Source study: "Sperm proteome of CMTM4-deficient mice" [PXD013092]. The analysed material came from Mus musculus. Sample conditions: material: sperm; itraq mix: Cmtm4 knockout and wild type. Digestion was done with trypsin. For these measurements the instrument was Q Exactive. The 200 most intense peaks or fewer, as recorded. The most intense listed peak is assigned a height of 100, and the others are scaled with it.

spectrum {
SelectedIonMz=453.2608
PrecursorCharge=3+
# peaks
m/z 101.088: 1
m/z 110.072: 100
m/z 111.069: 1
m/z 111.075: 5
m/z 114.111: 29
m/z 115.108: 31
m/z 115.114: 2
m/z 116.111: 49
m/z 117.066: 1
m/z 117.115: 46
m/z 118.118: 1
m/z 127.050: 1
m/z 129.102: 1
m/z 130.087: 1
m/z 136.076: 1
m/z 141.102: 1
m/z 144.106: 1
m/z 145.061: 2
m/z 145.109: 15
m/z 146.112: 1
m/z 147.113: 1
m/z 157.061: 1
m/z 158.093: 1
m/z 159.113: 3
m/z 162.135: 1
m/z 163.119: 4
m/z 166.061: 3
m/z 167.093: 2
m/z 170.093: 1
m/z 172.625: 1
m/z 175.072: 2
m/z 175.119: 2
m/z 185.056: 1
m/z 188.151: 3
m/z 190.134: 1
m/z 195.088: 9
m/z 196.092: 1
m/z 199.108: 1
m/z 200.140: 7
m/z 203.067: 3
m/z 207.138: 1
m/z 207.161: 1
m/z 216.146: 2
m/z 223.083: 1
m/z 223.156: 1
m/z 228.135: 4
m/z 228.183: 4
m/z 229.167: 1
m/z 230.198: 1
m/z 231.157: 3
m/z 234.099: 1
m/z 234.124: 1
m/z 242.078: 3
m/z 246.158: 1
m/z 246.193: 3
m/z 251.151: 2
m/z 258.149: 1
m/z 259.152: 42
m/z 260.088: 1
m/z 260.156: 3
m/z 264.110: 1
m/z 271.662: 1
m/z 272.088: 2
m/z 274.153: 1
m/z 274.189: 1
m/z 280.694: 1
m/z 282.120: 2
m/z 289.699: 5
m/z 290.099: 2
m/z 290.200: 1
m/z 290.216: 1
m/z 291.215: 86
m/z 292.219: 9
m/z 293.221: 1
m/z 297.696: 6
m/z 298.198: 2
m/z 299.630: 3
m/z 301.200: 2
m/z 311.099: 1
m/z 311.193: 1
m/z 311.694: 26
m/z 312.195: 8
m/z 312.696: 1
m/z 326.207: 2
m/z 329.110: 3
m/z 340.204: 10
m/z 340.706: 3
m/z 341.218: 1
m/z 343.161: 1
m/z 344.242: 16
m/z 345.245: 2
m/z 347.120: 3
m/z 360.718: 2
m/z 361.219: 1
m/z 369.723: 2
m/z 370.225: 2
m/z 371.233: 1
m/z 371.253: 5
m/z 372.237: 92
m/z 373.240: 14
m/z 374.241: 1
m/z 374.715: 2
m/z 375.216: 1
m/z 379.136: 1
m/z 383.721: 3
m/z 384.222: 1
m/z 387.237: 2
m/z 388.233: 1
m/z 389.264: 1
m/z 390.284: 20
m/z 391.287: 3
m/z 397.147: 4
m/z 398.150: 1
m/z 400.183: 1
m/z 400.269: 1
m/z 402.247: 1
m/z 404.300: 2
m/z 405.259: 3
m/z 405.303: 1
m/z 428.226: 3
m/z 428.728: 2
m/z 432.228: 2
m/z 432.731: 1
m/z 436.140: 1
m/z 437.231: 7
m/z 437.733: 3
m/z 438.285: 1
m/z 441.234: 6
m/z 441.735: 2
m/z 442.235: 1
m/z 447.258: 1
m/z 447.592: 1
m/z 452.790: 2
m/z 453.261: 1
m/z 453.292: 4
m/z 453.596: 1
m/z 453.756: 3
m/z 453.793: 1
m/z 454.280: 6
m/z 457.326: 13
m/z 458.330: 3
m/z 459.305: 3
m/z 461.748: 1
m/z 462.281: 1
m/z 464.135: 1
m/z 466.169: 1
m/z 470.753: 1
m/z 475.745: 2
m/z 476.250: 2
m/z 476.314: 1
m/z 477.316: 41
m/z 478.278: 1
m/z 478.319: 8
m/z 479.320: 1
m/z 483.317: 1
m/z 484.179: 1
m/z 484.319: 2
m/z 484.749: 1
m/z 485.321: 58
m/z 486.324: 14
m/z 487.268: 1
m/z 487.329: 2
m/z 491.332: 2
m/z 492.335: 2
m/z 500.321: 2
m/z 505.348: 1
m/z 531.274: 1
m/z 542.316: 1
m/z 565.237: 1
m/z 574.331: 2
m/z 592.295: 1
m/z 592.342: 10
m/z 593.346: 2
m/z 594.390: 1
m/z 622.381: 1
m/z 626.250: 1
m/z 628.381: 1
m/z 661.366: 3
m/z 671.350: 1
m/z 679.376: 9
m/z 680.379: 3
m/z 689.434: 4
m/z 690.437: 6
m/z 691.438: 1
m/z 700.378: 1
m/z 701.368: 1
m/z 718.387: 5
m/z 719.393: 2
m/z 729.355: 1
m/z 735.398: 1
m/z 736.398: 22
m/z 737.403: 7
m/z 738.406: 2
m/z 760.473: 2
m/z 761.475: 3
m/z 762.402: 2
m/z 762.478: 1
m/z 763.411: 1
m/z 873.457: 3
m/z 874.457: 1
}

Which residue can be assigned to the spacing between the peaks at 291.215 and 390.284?
Difference 99.069, in line with valine (V) (residue mass 99.068).

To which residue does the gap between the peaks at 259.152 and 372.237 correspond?
Observed 113.085, residue mass 113.084, matched to leucine or isoleucine (L/I).

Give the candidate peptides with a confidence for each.
[+144.1021]-NIIHGSDSVK[+144.1021]
How sure: very strong, 99%

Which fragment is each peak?
Imm-H at 110.072; Imm-H 13C at 111.075; reporter at 114.111; reporter at 115.108; reporter at 115.114; reporter at 116.111; int. GS-CO at 117.066; reporter at 117.115; reporter 13C at 118.118; int. GS-H2O at 127.050; int. GS at 145.061; tag ion at 145.109; tag ion 13C at 146.112; int. HG-CO at 167.093; int. SD-CO at 175.072; int. SD-H2O at 185.056; int. HG at 195.088; int. HG 13C at 196.092; int. SD at 203.067; int. IH-CO at 223.156; a1 at 231.157; int. GSD-H2O at 242.078; int. IH at 251.151; b1 at 259.152; int. GSD at 260.088; b1 13C at 260.156; int. HGS-H2O at 264.110; int. SDS-H2O at 272.088; y1-NH3 at 274.189; int. HGS at 282.120; int. SDS at 290.099; y1 at 291.215; y1 13C at 292.219; y1 13C2 at 293.221; b4²⁺ at 311.694; b4²⁺ 13C at 312.195; b4²⁺ 13C2 at 312.696; b5²⁺ at 340.204; b5²⁺ 13C at 340.706; a2 at 344.242; a2 13C at 345.245; int. GSDS at 347.120; b2 at 372.237; b2 13C at 373.240; b2 13C2 at 374.241; b6-H2O²⁺ at 374.715; b6-H2O²⁺ 13C at 375.216; b6²⁺ at 383.721; b6²⁺ 13C at 384.222; y2 at 390.284; y2 13C at 391.287; int. HGSD at 397.147; int. HGSD 13C at 398.150; y7-H2O²⁺ at 428.226; y7-H2O²⁺ 13C at 428.728; b7-H2O²⁺ at 432.228; b7-H2O²⁺ 13C at 432.731; y7²⁺ at 437.231; y7²⁺ 13C at 437.733; b7²⁺ at 441.234; b7²⁺ 13C at 441.735; b7²⁺ 13C2 at 442.235; parent-H2O³⁺ at 447.258; parent-H2O³⁺ 13C at 447.592; parent³⁺ at 453.261; parent³⁺ 13C at 453.596; a3 at 457.326; a3 13C at 458.330; y3-H2O at 459.305; b8-H2O²⁺ at 475.745; b8-H2O²⁺ 13C at 476.250; y3 at 477.316; y3 13C at 478.319; y3 13C2 at 479.320; b8²⁺ at 484.749; b3 at 485.321; b3 13C at 486.324; b3 13C2 at 487.329; y4-H2O at 574.331; y4 at 592.342; y4 13C at 593.346; b4 at 622.381; y5-H2O at 661.366; y5 at 679.376; y5 13C at 680.379; y6-H2O at 718.387; y6-H2O 13C at 719.393; y6 at 736.398; y6 13C at 737.403; y6 13C2 at 738.406; y7 at 873.457; y7 13C at 874.457

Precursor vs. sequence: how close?
theoretical_mz=453.2608; error=+0.1 ppm.

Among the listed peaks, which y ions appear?
y1, y2, y3, y4, y5, y6 and y7.

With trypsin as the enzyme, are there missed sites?
No missed cleavages.